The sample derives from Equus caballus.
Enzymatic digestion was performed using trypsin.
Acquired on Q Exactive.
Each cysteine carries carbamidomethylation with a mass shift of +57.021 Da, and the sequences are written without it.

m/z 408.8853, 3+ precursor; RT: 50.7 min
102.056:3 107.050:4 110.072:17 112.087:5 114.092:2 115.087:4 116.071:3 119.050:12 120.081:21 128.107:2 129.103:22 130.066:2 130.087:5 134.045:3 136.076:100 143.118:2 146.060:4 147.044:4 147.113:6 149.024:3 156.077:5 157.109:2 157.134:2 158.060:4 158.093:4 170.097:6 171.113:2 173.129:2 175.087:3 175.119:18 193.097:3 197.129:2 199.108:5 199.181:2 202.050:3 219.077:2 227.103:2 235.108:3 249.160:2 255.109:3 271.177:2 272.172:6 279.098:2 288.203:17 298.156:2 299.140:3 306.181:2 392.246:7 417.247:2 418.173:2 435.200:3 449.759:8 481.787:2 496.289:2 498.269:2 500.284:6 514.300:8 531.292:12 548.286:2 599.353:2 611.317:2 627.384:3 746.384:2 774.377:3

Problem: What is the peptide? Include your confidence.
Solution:
1) YYDRLPELR, 0.98

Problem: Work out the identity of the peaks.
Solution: 102.056 (imm E) | 112.087 (imm R-NH3) | 136.076 (imm Y) | 157.109 (y1-H2O) | 158.093 (y1-NH3) | 175.119 (y1) | 199.108 (internal-PE-CO) | 227.103 (internal-PE) | 271.177 (y2-NH3) | 279.098 (internal-YD) | 288.203 (y2) | 299.140 (a2) | 392.246 (y6++) | 417.247 (y3) | 435.200 (internal-YDR) | 449.759 (y7++) | 496.289 (y4-H2O) | 514.300 (y4) | 531.292 (y8++) | 548.286 (internal-YDRL) | 627.384 (y5)